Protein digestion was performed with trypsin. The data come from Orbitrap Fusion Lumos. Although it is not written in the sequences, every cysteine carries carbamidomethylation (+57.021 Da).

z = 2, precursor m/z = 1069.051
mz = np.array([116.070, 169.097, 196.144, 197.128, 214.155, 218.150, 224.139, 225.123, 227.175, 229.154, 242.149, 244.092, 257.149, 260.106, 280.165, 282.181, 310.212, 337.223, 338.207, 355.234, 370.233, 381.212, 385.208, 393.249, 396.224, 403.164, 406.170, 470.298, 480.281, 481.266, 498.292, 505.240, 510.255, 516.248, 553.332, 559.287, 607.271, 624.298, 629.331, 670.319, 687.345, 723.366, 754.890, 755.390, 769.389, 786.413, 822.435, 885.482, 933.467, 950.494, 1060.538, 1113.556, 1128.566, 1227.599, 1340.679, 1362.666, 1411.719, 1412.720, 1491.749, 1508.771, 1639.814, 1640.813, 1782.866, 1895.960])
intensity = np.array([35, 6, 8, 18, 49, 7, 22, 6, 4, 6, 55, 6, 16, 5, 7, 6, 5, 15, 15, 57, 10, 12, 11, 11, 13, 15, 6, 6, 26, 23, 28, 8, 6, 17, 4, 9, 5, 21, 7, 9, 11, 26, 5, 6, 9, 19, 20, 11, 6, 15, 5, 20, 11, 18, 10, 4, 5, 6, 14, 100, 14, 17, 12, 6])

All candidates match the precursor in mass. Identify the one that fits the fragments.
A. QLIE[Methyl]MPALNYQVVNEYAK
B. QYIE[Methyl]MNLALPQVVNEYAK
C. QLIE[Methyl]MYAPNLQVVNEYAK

QLIE[Methyl]MPALNYQVVNEYAK, choice A. Matched b and y ions by option: 20 for A, 7 for B and 16 for C.

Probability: 90%
Assignments: int. PA 169.097, a(2) 214.155, y(2) 218.150, b(2)-H2O 224.139, b(2)-NH3 225.123, int. LI 227.175, int. IE[Methyl]-CO 229.154, b(2) 242.149, int. NE 244.092, int. IE[Methyl] 257.149, int. PAL 282.181, b(3)-H2O 337.223, b(3)-NH3 338.207, b(3) 355.234, int. LIE[Methyl] 370.233, y(3) 381.212, int. PALN 396.224, int. NYQ 406.170, a(4) 470.298, b(4)-H2O 480.281, b(4)-NH3 481.266, b(4) 498.292, int. NYQV 505.240, y(4) 510.255, int. PALNY 559.287, y(5)-NH3 607.271, y(5) 624.298, b(5) 629.331, int. PALNYQ 687.345, y(6) 723.366, y(13)++ 754.890, y(13)++ isotope 755.390, y(7) 822.435, y(8)-NH3 933.467, y(8) 950.494, p-NH3++ 1060.538, y(9) 1113.556, y(10) 1227.599, y(11) 1340.679, y(12) 1411.719, y(12) isotope 1412.720, y(13)-NH3 1491.749, y(13) 1508.771, y(14) 1639.814, y(14) isotope 1640.813, y(15) 1782.866, y(16) 1895.960